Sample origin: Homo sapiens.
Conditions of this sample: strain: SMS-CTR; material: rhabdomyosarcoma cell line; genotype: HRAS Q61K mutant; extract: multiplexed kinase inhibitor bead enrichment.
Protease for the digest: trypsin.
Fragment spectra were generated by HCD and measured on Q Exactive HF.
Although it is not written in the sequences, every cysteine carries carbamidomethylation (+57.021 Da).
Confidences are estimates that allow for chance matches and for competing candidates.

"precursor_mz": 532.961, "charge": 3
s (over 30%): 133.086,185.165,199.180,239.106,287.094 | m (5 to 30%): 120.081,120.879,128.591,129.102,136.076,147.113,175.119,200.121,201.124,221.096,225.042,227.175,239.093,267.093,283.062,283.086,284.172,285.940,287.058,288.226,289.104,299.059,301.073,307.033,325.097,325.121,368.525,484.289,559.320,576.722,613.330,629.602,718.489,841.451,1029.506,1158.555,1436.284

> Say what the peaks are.
y1 +K (147.113) | y2 +H (284.172) | y4 +SL (484.289) | y5 +E (613.330) | y7 +DI (841.451) | y9 +GM (1029.506) | y10 +E (1158.555) | b2 +LI (227.175) | y1-H2O (129.102) | a2 (199.180)

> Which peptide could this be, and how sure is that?
LILVEGMDIESLHK
How sure: 99%
Competing matches: none found

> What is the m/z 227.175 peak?
The peak at m/z 227.175 is the ion b2, which here means the first 2 residues (LI), charge 1+.